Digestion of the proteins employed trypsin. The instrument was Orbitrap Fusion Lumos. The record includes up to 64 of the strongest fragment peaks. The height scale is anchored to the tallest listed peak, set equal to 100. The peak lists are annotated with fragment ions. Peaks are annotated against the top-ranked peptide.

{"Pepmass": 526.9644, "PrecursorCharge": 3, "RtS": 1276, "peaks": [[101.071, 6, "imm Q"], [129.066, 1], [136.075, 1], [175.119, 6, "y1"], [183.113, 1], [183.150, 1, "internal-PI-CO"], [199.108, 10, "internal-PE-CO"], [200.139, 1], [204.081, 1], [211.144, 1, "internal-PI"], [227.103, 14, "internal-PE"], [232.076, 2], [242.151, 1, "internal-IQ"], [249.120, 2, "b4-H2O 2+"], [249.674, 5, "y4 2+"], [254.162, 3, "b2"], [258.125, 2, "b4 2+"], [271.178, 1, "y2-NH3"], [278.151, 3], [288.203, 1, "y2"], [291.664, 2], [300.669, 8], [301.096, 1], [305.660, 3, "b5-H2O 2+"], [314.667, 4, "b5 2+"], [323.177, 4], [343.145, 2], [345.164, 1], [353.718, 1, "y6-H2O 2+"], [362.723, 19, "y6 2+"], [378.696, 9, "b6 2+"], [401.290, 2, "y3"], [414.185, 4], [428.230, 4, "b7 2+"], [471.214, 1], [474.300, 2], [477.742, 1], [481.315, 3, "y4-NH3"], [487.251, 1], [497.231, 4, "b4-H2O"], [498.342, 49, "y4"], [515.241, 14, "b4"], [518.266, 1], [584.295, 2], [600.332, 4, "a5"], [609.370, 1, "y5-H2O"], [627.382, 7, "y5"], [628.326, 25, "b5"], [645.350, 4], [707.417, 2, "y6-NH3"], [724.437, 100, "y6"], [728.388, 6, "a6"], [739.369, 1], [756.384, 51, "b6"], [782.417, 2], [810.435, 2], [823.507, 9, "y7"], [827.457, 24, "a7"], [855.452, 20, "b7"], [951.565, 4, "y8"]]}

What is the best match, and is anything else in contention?
RPC[+57.0215]TIQVPEPILR
Match confidence: secure, 99%

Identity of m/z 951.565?
Assignment for m/z 951.565: y8, i.e. the last 8 residues (QVPEPILR), charge 1+.

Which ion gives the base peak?
Peak at m/z 724.437, assigned y6: the last 6 residues (PEPILR), charge 1+.